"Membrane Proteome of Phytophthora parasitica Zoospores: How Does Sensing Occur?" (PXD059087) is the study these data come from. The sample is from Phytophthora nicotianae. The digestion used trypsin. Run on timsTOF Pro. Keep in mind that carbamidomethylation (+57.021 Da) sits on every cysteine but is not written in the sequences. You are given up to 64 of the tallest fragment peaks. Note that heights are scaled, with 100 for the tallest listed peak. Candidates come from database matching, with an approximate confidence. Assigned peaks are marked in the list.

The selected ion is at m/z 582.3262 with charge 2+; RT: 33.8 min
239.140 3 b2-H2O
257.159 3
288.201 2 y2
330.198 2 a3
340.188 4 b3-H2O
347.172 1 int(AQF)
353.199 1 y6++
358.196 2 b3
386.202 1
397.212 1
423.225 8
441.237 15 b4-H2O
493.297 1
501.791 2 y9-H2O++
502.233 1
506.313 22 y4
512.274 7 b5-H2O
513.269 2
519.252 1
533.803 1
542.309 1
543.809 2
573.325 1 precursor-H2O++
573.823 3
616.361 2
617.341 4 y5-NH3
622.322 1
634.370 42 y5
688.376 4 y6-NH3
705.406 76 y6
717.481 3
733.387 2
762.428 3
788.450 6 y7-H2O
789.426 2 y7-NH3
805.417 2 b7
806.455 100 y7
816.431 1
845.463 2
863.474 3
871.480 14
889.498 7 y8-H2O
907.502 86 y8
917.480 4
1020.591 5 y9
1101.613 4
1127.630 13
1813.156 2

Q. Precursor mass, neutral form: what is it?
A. M = (m/z − 1.00728) × 2 = 1162.638 Da.

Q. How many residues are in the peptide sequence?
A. Residues: 10.

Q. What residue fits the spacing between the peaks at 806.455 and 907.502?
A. Measured gap 101.047 versus residue mass 101.048: a match to threonine (T).

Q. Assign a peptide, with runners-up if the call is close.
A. [+42.0106]-TITTAQFALR
Confidence in the match: confident

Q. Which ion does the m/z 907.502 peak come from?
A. m/z 907.502 represents y8, namely the last 8 residues (TTAQFALR), charge 1+.

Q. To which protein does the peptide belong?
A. MARVEL domain-containing protein (L915_10788, W2GPH2), residues 81 to 90; number of other genes with the same peptide: 4.

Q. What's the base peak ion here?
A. m/z 806.455 is labelled y7, which refers to the last 7 residues (TAQFALR), charge 1+.